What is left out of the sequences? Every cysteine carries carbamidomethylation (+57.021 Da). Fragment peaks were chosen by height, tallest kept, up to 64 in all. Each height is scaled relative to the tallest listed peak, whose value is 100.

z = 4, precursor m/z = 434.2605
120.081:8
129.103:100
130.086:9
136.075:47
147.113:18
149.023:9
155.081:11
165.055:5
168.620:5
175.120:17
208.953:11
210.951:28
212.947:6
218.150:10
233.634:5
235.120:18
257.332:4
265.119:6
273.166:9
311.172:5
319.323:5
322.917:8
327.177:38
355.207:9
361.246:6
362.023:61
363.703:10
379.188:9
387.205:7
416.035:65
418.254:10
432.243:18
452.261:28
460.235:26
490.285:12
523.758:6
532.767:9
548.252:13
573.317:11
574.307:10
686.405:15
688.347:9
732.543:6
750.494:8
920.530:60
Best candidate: RGM(ox)VIIKPGSVKPHAK
Confidence in the match: 99%
Competing matches: none
Formula: C77H136N24O19S; Precursor mass error: -0.3 ppm; Cleavages seen: 8 of 15; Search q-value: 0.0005; Source protein: Elongation factor Tu (tuf, A5FIJ9); Location: 290-305; Neutral mass: 1733.013 Da
Peak assignments:
120.081:8 "n/a"
129.103:100 "y1-H2O+"
130.086:9 "y1-NH3+"
136.075:47 "n/a"
147.113:18 "y1+"
149.023:9 "n/a"
155.081:11 "n/a"
165.055:5 "n/a"
168.620:5 "n/a"
175.120:17 "n/a"
208.953:11 "n/a"
210.951:28 "n/a"
212.947:6 "n/a"
218.150:10 "y2+"
233.634:5 "n/a"
235.120:18 "n/a"
257.332:4 "n/a"
265.119:6 "n/a"
273.166:9 "n/a"
311.172:5 "n/a"
319.323:5 "n/a"
322.917:8 "n/a"
327.177:38 "n/a"
355.207:9 "y3+"
361.246:6 "n/a"
362.023:61 "n/a"
363.703:10 "n/a"
379.188:9 "n/a"
387.205:7 "n/a"
416.035:65 "n/a"
418.254:10 "n/a"
432.243:18 "n/a"
452.261:28 "y4+"
460.235:26 "b4+"
490.285:12 "n/a"
523.758:6 "n/a"
532.767:9 "n/a"
548.252:13 "n/a"
573.317:11 "b5+"
574.307:10 "n/a"
686.405:15 "b6+"
688.347:9 "n/a"
732.543:6 "n/a"
750.494:8 "b7-CH4SO+"
920.530:60 "y9+"

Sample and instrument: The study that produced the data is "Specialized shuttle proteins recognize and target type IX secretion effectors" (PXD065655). The sample was taken from Flavobacterium johnsoniae. Sample conditions: strain: CJ1827 (streptomycin-resistant derivative of ATCC 17061); material: cell lysate; medium: Casitone Yeast Extract (CYE); extract: anti-GFP co-immunoprecipitation after DSSO cross-linking. Digest: trypsin. The spectra were recorded on Q Exactive Plus. Processing: isotope clusters collapsed and converted to charge 1; other peaks left as measured.